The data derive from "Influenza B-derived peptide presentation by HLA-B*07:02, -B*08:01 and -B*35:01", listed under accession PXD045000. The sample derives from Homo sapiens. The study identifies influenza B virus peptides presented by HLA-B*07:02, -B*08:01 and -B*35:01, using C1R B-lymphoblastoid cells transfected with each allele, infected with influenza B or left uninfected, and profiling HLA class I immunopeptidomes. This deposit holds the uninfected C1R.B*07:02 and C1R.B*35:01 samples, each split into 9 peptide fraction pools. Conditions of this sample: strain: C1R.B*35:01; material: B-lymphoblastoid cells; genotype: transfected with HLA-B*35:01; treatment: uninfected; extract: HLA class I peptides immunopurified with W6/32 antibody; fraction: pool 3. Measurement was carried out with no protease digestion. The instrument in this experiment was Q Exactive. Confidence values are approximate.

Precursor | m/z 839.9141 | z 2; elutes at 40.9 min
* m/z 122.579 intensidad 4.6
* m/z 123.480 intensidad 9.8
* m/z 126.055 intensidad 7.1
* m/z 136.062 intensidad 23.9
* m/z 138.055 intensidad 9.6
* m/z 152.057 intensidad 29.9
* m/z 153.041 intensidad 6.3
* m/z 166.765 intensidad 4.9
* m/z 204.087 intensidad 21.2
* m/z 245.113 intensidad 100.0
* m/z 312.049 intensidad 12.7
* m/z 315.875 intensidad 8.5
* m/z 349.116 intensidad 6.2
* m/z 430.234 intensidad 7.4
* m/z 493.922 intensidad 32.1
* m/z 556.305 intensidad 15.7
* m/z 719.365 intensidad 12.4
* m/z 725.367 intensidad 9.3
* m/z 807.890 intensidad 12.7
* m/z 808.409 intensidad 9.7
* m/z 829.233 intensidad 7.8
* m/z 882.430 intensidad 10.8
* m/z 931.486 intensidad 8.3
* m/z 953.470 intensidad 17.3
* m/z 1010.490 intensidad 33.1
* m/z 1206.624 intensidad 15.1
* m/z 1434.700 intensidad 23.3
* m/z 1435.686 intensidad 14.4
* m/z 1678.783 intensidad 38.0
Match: KGEQIYYAGPVNNPE
ID confidence: near certain, 99%
Mods: none
Explained intensity: 44%
Backbone bonds with an ion: 7 of 14
Protein: Lymphocyte antigen 86 (LY86, O95711)
Protein positions: 116-130
Neutral mass: 1677.814 Da
Matched peaks: y(2) at 245.113 | b(5) at 556.305 | b(6) at 719.365 | b(7) at 882.430 | b(8) at 953.470 | b(9) at 1010.490 | b(11) at 1206.624 | b(13) at 1434.700